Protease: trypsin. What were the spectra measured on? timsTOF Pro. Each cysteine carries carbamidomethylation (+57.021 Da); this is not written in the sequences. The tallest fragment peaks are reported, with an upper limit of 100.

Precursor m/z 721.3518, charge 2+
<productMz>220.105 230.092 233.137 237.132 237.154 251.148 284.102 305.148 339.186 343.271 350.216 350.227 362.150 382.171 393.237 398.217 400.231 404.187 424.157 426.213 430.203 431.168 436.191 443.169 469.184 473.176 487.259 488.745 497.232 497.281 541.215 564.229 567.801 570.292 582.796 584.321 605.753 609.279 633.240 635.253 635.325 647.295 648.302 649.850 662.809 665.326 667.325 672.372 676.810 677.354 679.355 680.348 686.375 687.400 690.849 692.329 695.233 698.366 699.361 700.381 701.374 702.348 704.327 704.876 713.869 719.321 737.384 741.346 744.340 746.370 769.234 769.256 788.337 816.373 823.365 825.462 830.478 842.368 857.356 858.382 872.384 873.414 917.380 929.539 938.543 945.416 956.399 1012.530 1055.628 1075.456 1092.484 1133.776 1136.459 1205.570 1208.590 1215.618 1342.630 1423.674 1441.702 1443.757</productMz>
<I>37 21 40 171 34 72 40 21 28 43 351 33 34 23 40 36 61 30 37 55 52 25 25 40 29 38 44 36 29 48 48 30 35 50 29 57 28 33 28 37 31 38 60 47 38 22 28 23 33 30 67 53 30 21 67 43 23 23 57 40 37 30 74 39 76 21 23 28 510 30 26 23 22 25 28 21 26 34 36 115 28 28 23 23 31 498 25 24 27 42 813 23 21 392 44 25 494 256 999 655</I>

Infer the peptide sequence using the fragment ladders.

With m/z 721.3518 and charge 2+, the precursor has a neutral mass of 1440.689 Da.

y ladder from the C-terminus, baseline water + proton = 19.018:
y ion 400.231: +381.213 = a stretch that the mass alone does not identify
y ion 487.259: +87.028 = S
y ion 647.295: +160.036 = C(+57.02)
y ion 744.340: +97.045 = P
y ion 858.382: +114.042 = N
y ion 945.416: +87.034 = S
y ion 1092.484: +147.068 = F
y ion 1205.570: +113.086 = L/I
y ion 1342.630: +137.060 = H
From the last y ion up to MH+: 99.07 = V

For the b series, read from the N-terminus and start from a proton (1.007):
b2 237.132: +236.125 = a gap consistent with H + V
b3 350.216: +113.084 = L/I
b4 497.281: +147.065 = F
b5 584.321: +87.040 = S
b6 698.366: +114.045 = N

Combined: VHLFSNPCS(381.213 Da). These steps give only the mass of each gap. L = Leu or Ile.

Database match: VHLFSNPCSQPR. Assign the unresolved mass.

QPR accounts for the 381.213 gap (calc. 381.212).
The peptide's calculated mass is 1440.693 Da.

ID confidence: 99%
Fragment matches: prec = 1441.702, y9 = 1092.484, y6 = 744.340, y8 = 945.416, y11 = 1342.630, y10 = 1205.570, b3 = 350.216, b2 = 237.132, y7 = 858.382, int(HL) = 251.148, y3 = 400.231, b5 = 584.321, b6-H2O = 680.348, b4 = 497.281, y4 = 487.259, y9-NH3 = 1075.456, y5 = 647.295, int(PCSQ) = 473.176, y11-H2O++ = 662.809, b7++ = 398.217, b6 = 698.366